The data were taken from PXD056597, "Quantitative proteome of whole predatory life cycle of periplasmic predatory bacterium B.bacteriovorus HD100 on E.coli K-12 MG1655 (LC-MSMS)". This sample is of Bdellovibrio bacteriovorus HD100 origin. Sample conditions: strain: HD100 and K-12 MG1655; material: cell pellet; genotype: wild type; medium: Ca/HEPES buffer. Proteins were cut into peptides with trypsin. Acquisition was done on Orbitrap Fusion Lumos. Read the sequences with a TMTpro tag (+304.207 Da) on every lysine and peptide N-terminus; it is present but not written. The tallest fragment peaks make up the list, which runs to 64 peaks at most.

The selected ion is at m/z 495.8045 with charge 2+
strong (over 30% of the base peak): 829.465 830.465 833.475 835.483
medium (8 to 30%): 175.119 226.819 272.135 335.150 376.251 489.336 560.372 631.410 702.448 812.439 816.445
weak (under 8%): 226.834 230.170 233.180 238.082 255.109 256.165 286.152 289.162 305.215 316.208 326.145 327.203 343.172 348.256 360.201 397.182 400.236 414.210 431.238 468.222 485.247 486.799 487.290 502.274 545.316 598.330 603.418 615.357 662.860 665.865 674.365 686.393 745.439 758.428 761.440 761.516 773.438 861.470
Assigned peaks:
175.119,y(1)
256.165,int IAA
272.135,y(2)-NH3
289.162,y(2)
305.215,tag ion
327.203,int IAAA
343.172,y(3)-NH3
348.256,a(1)
360.201,y(3)
376.251,b(1)
414.210,y(4)-NH3
431.238,y(4)
485.247,y(5)-NH3
486.799,p-H2O^2
487.290,p-NH3^2
489.336,b(2)
502.274,y(5)
560.372,b(3)
598.330,y(6)-NH3
603.418,a(4)
615.357,y(6)
631.410,b(4)
702.448,b(5)
Interpretation: AIAAANR
Match confidence: 0.99
PTMs: only the fixed ones; Error: +0.2 ppm; Explained intensity: 28%; Backbone bonds with an ion: 6 of 6; Order taken from the database: none